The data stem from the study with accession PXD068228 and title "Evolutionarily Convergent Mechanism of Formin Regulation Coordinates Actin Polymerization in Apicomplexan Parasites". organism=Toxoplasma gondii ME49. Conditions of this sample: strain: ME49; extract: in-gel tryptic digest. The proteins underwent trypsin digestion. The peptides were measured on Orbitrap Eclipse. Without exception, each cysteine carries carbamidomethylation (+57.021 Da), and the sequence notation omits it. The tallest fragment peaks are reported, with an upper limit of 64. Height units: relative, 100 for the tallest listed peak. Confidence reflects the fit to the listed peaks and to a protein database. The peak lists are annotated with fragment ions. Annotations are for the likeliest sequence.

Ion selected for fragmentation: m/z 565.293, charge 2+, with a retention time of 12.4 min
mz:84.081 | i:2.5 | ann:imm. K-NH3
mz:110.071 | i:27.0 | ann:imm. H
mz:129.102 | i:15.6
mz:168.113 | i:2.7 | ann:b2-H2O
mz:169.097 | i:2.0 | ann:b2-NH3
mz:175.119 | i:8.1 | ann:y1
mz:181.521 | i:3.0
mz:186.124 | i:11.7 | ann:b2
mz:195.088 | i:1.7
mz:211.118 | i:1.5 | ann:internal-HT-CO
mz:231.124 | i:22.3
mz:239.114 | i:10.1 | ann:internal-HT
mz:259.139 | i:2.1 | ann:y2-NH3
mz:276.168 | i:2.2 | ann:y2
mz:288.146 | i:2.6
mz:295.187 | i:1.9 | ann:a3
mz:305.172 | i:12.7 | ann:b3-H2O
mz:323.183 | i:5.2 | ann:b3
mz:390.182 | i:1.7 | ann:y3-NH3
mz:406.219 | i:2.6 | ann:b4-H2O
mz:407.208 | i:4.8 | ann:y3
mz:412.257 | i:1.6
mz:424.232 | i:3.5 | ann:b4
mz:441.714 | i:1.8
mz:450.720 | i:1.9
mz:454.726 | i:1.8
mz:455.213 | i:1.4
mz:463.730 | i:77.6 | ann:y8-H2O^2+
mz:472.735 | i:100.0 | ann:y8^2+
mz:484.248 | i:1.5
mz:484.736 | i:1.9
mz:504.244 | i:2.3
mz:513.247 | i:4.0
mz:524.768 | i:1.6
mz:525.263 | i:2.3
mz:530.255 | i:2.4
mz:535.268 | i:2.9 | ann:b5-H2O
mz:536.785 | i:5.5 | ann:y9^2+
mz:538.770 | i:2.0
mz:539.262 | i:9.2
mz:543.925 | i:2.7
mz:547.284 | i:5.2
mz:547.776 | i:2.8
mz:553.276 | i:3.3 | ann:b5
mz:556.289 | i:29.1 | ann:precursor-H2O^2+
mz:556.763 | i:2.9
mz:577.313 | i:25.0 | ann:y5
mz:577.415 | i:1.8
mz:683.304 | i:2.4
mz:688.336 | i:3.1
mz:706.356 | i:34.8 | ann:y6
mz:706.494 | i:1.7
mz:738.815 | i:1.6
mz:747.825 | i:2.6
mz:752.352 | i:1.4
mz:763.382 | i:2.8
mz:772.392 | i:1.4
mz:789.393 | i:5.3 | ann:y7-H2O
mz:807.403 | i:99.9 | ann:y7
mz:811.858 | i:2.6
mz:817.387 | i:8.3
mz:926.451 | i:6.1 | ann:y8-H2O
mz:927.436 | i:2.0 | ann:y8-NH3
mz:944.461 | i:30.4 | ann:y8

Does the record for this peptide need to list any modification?
No.

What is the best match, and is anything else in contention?
GKHTEGIMTR (99%)

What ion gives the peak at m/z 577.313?
The peak at m/z 577.313 belongs to y5, i.e. the last 5 residues (GIMTR), charge 1+.

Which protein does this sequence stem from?
Serine aminopeptidase S33 domain-containing protein (TGME49_286580, S8F5C0), residues 319 to 328.